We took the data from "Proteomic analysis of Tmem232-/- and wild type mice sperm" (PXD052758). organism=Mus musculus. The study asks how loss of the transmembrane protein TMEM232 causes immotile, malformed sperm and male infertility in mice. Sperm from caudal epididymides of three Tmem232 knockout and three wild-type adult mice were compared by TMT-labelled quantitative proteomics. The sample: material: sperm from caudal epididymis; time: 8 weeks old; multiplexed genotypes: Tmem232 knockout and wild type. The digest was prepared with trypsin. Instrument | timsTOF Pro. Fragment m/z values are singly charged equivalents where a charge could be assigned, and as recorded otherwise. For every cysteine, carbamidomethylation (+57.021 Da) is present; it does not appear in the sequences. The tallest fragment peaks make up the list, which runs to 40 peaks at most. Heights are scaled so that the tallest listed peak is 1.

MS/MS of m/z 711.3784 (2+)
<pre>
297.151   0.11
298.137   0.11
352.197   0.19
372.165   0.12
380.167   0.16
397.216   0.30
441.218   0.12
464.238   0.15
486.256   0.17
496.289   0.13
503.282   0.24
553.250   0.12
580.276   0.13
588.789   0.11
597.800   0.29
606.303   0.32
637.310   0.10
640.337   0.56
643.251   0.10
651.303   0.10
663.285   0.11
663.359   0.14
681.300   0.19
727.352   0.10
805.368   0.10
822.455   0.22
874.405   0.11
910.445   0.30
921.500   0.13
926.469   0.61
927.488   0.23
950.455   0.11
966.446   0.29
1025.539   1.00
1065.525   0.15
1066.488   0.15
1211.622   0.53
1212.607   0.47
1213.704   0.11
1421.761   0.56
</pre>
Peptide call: PIWVTANHQEVK, near certain, 99%
From protein: Ectonucleotide pyrophosphatase/phosphodiesterase family member 1 (Enpp1, P06802) | Residues: 287-298 | Measured neutral mass: 1420.742 Da | Order taken from the database: P1-I2, T5-N7, Q9-E10, V11-K12
Labelled peaks:
mz,ion
380.167,int(NHQ)
397.216,b3+
486.256,y4-NH3+
496.289,b4+
503.282,y4+
580.276,b10-NH3++
588.789,b10++
597.800,y10-NH3++
606.303,y10++
640.337,y5+
926.469,y8+
1025.539,y9+
1211.622,y10+